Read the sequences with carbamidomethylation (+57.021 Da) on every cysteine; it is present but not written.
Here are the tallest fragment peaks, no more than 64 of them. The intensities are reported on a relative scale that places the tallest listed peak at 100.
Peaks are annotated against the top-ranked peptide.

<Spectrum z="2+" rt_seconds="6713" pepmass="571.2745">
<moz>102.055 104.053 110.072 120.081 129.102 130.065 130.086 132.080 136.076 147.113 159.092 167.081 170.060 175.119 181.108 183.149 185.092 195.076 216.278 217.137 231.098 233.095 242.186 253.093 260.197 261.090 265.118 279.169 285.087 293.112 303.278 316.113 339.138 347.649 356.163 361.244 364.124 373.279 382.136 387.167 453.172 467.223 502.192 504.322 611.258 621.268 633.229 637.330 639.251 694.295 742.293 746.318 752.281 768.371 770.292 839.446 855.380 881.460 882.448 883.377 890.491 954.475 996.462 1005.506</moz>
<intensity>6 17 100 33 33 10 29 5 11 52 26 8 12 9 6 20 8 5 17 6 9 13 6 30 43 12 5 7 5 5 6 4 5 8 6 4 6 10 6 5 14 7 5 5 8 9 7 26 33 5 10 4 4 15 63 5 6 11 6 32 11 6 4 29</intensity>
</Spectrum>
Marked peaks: 175.119 = y1+, 467.223 = y3+, 637.330 = y5+, 768.371 = y6+, 881.460 = y7+, 261.090 = b2+, 356.163 = b3-H2O+, 102.055 = a1+, 233.095 = a2+, 104.053 = imm. M, 136.076 = imm. Y
Best match: EMLMGIYER [0.90]
Monoisotopic mass: 1140.5308 Da
Precursor mass error: +3.2 ppm
Cleavages seen: 5 of 8
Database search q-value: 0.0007
Source protein: IQ motif and SEC7 domain-containing protein 1 (IQSEC1, Q6DN90)
Position in protein: 698-706
Organism: Homo sapiens
Precursor neutral mass: 1140.534 Da
Order not shown by the fragments: E1-M2, G5-I6, Y7-E8
Further peaks fit a co-eluting peptide: HDEAWMILK, charge 2, m/z 571.79; its peaks: 147.113 = y1+, 253.093 = b2+, 260.197 = y2+, 373.279 = y3+, 382.136 = b3+, 453.172 = b4+, 504.322 = y4+, 639.251 = b5+, 770.292 = b6+, 883.377 = b7+, 996.462 = b8+, 1005.506 = y8+

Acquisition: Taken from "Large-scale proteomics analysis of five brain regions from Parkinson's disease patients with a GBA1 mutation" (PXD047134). The sample analysed here came from Homo sapiens. Experimental condition: material: brain tissue; clinical group: idiopathic Parkinson's disease. enzyme=trypsin. Instrument used: Q Exactive HF. Fragmentation used: HCD.